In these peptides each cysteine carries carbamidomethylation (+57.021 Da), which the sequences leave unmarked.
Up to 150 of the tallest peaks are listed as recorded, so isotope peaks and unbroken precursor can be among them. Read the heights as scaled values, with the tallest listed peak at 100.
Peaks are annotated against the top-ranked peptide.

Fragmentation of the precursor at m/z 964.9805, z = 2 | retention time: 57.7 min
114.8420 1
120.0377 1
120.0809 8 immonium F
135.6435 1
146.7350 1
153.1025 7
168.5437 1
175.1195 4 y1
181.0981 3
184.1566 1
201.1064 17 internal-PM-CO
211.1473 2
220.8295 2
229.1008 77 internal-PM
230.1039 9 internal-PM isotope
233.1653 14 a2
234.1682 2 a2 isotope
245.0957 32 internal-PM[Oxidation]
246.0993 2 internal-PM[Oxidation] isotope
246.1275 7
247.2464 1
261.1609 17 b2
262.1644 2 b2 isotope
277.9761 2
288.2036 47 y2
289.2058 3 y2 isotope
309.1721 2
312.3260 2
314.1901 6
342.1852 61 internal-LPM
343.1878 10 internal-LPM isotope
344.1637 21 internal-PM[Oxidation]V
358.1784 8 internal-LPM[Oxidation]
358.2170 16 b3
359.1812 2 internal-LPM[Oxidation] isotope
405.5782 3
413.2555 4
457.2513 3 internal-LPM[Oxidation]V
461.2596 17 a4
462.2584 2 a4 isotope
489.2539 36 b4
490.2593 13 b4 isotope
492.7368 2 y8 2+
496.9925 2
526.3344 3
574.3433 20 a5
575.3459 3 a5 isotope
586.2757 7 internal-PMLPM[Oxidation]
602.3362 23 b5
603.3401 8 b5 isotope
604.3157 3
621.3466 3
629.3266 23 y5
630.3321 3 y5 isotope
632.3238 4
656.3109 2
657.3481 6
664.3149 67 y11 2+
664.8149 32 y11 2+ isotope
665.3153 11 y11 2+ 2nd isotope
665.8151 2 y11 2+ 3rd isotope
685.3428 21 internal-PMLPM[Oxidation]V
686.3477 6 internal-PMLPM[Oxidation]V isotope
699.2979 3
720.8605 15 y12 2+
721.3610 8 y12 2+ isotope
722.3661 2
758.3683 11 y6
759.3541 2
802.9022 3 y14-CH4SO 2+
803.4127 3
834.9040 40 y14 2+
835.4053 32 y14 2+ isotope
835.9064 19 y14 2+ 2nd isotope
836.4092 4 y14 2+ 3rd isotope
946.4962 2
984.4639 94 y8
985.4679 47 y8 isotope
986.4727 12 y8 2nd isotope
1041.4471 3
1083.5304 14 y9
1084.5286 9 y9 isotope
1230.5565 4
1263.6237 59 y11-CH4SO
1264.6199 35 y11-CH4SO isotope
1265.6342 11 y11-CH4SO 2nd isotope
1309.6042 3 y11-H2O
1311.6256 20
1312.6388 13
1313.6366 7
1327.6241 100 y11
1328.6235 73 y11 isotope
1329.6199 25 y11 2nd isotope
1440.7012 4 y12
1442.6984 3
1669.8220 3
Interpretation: FLPMLPM[Oxidation]VPEEPEDLR
Confidence in the match: 99%
Modifications: oxidation on M7 | Formula: C87H137N19O26S2 | Share of listed intensity explained: 90% | Source protein: Fibroblast growth factor 19 (FGF19, O95750) | Protein positions: 165-180 | Neutral mass: 1927.946 Da | Residues the ladder does not order: F1-L2, P6-M7, P9-E10, P12-D14

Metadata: The sample was prepared from Homo sapiens. The spectra were recorded with HCD fragmentation.